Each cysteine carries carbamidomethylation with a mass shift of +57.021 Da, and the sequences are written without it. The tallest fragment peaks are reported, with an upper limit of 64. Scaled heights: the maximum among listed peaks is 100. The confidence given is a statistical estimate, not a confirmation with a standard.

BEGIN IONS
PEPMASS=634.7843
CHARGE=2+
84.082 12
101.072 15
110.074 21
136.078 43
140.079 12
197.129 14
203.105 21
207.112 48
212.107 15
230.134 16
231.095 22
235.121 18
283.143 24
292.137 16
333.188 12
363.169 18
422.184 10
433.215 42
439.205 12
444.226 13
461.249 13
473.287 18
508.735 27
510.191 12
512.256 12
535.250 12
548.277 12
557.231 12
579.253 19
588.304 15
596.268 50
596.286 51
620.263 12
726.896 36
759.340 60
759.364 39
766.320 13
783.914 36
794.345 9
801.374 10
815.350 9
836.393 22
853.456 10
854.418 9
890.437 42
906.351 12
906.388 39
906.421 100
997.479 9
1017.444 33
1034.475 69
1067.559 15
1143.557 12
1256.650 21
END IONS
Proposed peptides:
#1 AYQFYYGSNR 99%
Modified residues: none
Formula: C59H77N15O17
Mass error: -6.4 ppm
Explained intensity: 41%
Cleavages seen: 5 of 9
Protein: Protein APCDD1 (APCDD1, Q8J025)
Protein positions: 105-114
Species: Homo sapiens
Measured neutral mass: 1267.554 Da
Peak assignments: 101.072 = imm Q | 136.078 = imm Y | 207.112 = a2 | 363.169 = b3 | 433.215 = y4 | 508.735 = y8-H2O^2 | 579.253 = y5-NH3 | 596.286 = y5 | 759.340 = y6 | 906.421 = y7 | 1017.444 = y8-NH3 | 1034.475 = y8

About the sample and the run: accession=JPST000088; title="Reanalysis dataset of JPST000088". Organism: Homo sapiens. Protease: trypsin. The mass spectrometer used for acquisition was TripleTOF 5600.